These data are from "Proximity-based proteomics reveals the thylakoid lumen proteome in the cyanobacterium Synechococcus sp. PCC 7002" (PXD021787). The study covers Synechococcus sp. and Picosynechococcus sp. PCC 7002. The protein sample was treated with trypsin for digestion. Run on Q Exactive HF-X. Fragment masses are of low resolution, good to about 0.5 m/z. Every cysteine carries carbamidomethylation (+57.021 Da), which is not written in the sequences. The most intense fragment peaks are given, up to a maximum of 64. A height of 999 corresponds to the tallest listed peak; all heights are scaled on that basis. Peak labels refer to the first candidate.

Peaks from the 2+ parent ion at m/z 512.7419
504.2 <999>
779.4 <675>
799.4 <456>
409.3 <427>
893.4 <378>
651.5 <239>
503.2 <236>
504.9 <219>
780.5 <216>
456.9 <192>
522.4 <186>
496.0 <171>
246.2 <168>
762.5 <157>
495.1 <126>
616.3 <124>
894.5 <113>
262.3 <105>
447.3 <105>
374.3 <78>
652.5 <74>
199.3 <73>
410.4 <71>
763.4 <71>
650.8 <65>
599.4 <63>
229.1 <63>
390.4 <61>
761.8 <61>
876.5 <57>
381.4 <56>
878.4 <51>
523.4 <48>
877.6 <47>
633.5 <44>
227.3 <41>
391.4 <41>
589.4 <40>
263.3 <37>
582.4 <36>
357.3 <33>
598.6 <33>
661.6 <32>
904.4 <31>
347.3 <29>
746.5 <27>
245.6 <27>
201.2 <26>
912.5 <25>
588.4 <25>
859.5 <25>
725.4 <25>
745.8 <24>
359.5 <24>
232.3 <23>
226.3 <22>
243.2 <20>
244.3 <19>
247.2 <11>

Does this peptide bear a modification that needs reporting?
Modifications to report: none.

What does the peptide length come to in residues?
8 residues.

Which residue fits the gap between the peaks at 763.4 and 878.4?
Observed difference: 115.0. Matching residue: aspartate (D). Residue mass: 115.0.

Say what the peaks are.
mz,ion
262.3,y2 +DK
409.3,y3 +F
522.4,y4 +I
651.5,y5 +E
779.4,y6 +Q
390.4,y6^2
893.4,y7 +N
447.3,y7^2
246.2,b2 +MN
374.3,b3 +Q
503.2,b4 +E
616.3,b5 +I
763.4,b6 +F
878.4,b7 +D
633.5,y5-18
762.5,y6-17
876.5,y7-17
229.1,b2-17
357.3,b3-17
599.4,b5-17
746.5,b6-17
588.4,a5
504.2,parent-18^2
410.4,y3 M+1
523.4,y4 M+1
652.5,y5 M+1
780.5,y6 M+1
894.5,y7 M+1

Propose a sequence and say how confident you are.
MNQEIFDK
ID confidence: 99%

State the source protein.
Acyl carrier protein (acpP, B1XJG7, Picosynechococcus sp.), residues 1 to 8.

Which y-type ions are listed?
y2, y3, y4, y5, y6 and y7.

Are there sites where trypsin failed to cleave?
Missed cleavages: none.